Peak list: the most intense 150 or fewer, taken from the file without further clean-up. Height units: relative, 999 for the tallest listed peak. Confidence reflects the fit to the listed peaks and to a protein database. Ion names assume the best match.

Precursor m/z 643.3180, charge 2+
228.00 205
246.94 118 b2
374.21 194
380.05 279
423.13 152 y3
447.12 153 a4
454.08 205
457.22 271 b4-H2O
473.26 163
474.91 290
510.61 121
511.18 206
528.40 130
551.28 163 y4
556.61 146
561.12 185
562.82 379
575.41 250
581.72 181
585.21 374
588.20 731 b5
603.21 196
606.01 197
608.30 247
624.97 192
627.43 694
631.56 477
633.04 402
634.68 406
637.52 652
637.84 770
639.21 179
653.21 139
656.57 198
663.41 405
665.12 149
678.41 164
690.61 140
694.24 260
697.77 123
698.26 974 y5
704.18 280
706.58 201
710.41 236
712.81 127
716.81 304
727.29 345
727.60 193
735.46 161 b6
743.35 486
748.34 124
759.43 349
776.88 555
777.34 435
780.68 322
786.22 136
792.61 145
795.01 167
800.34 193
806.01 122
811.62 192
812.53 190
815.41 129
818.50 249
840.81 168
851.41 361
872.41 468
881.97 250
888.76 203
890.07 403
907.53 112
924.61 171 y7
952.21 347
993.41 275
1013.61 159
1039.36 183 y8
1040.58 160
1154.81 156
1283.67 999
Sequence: MDDIIFQEFK
Posterior probability: 99%
Chemical formula: C59H88N12O18S; Monoisotopic mass: 1284.6060 Da; Bonds covered: 5 of 9; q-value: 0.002; Source protein: Transcription termination factor Rho (rho, K0N3B8); Position in protein: 278-287; Taxon: Desulfobacula toluolica; Stretches of unproven order: M1-D2, E8-K10

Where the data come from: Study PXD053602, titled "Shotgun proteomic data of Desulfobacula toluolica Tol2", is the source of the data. Species: Desulfobacula toluolica Tol2. The sample: strain: Tol2; material: cells. Cleaved with trypsin. For these measurements the instrument was Bruker Daltonics amaZon series. Fragment masses are of low resolution, good to about 0.5 m/z.